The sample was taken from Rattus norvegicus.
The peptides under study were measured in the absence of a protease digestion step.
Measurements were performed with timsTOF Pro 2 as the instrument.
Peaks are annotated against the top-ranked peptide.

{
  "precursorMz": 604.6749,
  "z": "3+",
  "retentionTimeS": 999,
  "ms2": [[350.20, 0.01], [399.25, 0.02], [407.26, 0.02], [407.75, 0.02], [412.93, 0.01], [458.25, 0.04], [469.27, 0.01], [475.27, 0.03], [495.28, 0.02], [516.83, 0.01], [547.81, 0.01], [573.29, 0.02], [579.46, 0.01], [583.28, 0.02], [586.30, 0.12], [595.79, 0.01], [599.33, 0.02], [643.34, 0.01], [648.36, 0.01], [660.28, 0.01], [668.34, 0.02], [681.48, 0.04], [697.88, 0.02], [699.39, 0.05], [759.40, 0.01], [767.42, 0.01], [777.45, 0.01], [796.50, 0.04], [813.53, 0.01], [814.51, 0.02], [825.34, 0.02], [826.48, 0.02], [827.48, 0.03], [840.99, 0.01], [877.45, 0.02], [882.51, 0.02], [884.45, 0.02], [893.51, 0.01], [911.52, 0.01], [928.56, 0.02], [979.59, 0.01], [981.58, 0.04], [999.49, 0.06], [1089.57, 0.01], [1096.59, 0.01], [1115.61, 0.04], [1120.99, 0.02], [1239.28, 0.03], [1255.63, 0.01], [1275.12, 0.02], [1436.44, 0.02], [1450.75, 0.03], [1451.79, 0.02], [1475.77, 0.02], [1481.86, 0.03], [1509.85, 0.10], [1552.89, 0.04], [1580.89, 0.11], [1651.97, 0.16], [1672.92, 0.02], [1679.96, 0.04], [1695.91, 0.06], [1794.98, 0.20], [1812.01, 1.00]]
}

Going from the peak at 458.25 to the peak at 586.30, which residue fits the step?
The spacing comes out at 128.05. That corresponds to glutamine (Q), residue mass 128.06.

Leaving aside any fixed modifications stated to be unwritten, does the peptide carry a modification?
No, nothing to report.

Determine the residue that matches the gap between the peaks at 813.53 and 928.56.
The distance between the peaks is 115.03, which fits the residue mass of aspartate (D), 115.03.

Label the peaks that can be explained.
813.53 y7+
407.26 y7++
928.56 y8+ +D
458.25 b4+
586.30 b5+ +Q
699.39 b6+ +L
350.20 b6++
884.45 b8+ +NA
999.49 b9+ +D
1509.85 b13+
1580.89 b14+ +A
1679.96 b15+ +V
796.50 y7-NH3+
911.52 y8-NH3+
981.58 y9-H2O+
1096.59 y10-NH3+
697.88 y13-NH3++
1481.86 a13+
1552.89 a14+
1651.97 a15+
1812.01 prec+

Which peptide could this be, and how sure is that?
RFPGQLNADLRKLAVN (99%)

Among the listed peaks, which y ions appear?
y7 and y8.

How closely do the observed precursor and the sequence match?
Compared with the calculated m/z (604.6795), the error amounts to -7.6 ppm.

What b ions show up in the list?
b4, b5, b6, b8, b9, b13, b14 and b15.

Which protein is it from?
Tubulin beta-3 chain (Tubb3, Q4QRB4), residues 241 to 256 (shared; other genes: 9).